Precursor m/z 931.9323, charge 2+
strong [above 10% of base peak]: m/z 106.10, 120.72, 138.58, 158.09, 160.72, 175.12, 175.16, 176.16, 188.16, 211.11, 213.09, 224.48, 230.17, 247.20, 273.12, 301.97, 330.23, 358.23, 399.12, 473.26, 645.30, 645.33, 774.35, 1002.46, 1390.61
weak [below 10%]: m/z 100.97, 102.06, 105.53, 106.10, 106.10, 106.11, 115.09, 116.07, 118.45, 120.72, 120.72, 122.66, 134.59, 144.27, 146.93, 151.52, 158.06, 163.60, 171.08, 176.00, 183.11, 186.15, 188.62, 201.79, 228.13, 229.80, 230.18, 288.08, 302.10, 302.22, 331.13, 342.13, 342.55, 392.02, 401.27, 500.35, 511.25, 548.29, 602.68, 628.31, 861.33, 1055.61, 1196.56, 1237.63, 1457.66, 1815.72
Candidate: (+229.16)-QDGDEVETDNLGADR (prob. 0.99)
Modified residues: a TMT 6/10/11-plex tag on the N-terminus
Calculated monoisotopic mass: 1861.8493 Da
Explained intensity: 46%
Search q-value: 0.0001
Measured neutral mass: 1861.850 Da
Residues the ladder does not order: G3-D4, V6-E7, T8-D9, N10-D14
Peak assignments:
m/z 230.17: cleaved tag
m/z 175.12: y1
m/z 774.35: b5
m/z 645.33: y6
m/z 645.30: b4
m/z 330.23: a1
m/z 473.26: b2
m/z 273.12: y2-NH3
m/z 358.23: b1
m/z 158.09: y1-NH3
m/z 1390.61: y13
m/z 1002.46: b7
m/z 331.13: int. TDN
m/z 628.31: y6-NH3
m/z 288.08: int. DGD
m/z 102.06: Imm-E
m/z 302.10: int. GDE

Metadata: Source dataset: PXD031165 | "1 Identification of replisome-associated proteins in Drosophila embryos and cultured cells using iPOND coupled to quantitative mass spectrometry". The specimen is from Drosophila melanogaster. Conditions of this sample: material: whole embryos; time: 3-5 h after egg laying (post-MZT); extract: iPOND streptavidin pull-down of EdU-labelled nascent chromatin; multiplexed conditions: EdU pulse and thymidine chase replicates. Protein digestion was performed with trypsin. How were the ions fragmented? By HCD.